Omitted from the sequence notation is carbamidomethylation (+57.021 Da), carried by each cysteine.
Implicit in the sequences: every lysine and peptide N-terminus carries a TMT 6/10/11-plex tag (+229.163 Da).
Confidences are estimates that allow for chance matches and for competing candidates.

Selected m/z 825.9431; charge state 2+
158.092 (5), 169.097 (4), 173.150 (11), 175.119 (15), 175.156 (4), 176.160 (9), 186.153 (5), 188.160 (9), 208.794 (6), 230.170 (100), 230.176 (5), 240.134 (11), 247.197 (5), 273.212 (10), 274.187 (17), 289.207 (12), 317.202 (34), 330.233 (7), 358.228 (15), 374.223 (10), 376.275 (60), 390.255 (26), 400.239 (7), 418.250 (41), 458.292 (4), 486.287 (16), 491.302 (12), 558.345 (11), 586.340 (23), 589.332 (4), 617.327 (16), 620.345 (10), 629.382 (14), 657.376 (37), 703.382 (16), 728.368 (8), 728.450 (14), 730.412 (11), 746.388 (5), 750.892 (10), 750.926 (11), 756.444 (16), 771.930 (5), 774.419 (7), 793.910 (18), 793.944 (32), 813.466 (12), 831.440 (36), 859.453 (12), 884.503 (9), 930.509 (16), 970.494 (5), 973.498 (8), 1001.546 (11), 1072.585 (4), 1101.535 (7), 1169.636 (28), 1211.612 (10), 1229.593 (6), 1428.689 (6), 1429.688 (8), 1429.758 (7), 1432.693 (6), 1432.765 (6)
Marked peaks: 376.275: y1+ +K; 491.302: y2+ +D; 620.345: y3+ +E; 317.202: b1+ +S; 418.250: b2+ +T; 586.340: b4+ +PA; 657.376: b5+ +A; 756.444: b6+ +V; 813.466: b7+ +G; 884.503: b8+ +A; 703.382: y4-CH4SO+; 774.419: y5-CH4SO+; 831.440: y6-CH4SO+; 930.509: y7-CH4SO+; 1001.546: y8-CH4SO+; 1072.585: y9-CH4SO+; 1169.636: y10-CH4SO+; 400.239: b2-H2O+; 1211.612: b11-CH4SO+; 289.207: a1+; 390.255: a2+; 558.345: a4+; 629.382: a5+; 728.450: a6+; 793.944: p-CH4SO++; 240.134: int PAA; 230.170: whole tag
Leading candidate: STPAAVGAM[Oxidation]EDK
Certainty: firm
Chemical formula: C64[13C]8H121N15[15N]2O24S; Source protein: Testin (TES, Q9UGI8); Measured neutral mass: 1649.872 Da; Stretches of unproven order: P3-A4
Probably co-isolated: QQMLENQM[Oxidation]EVR, charge 2, m/z 825.91; its peaks: 175.119: y1+; 274.187: y2+; 486.287: b2+; 617.327: b3+; 730.412: b4+; 859.453: b5+; 973.498: b6+

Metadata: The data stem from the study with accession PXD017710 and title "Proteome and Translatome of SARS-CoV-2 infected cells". Taxonomy: Homo sapiens. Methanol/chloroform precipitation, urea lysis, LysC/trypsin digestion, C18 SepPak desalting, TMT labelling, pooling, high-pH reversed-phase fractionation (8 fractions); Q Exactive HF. Sample details: run type: fraction series; material: cells; fraction: 3. The proteins were cleaved with trypsin. These are HCD spectra acquired on Q Exactive HF.